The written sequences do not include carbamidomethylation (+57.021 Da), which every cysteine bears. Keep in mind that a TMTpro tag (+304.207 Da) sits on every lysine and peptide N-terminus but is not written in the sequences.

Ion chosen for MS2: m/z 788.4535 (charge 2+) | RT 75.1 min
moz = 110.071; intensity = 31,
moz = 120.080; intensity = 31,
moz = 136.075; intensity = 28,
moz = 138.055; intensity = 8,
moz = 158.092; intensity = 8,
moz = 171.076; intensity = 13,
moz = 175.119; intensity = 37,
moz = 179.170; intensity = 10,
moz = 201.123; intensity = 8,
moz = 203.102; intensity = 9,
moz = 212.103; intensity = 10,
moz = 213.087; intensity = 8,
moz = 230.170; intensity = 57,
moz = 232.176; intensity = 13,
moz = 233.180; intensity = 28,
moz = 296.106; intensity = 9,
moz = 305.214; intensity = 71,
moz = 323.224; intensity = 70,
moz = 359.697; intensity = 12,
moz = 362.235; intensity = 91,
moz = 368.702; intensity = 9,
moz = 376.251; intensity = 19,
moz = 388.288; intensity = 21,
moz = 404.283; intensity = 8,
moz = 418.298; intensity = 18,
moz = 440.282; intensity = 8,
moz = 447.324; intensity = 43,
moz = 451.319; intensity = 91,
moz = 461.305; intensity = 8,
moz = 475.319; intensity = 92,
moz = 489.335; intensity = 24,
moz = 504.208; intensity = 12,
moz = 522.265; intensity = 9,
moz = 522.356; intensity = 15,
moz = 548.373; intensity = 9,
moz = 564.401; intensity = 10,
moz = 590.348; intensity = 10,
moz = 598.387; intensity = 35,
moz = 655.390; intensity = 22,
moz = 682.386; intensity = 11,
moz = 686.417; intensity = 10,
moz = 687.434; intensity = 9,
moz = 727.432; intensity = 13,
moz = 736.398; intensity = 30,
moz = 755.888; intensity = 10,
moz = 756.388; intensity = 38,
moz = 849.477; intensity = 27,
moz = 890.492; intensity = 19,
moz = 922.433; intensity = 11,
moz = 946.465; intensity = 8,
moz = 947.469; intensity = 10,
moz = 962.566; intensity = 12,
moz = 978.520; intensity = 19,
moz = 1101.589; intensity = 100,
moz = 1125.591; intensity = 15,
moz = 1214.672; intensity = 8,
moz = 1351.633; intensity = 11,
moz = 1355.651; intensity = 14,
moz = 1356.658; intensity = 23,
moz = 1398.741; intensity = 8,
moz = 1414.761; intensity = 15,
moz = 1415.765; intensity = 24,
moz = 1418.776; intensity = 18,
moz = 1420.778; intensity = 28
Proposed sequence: GIPNYEFK
Probability: 99%
Modifications: only the fixed ones
Mass error: -1.9 ppm
Matched intensity: 47%
Bonds covered: 6 of 7
Protein: Ubiquitin recognition factor in ER-associated degradation protein 1 (UFD1, Q92890)
Protein's organism: Homo sapiens
Measured neutral mass: 1574.892 Da
Fragment assignments:
ion	m/z
F immonium	120.080
Y immonium	136.075
PN internal	212.103
intact tag	305.214
b1+	362.235
a2+	447.324
y1+	451.319
b2+	475.319
PNYE internal	504.208
y2+	598.387
b4+	686.417
y3+	727.432
b5+	849.477
y4+	890.492
b6+	978.520
y6+	1101.589
b7+	1125.591
y7+	1214.672

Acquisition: Taxonomy: Homo sapiens. Proteolysis was carried out with trypsin. Instrument and fragmentation method: Orbitrap Exploris 480, HCD.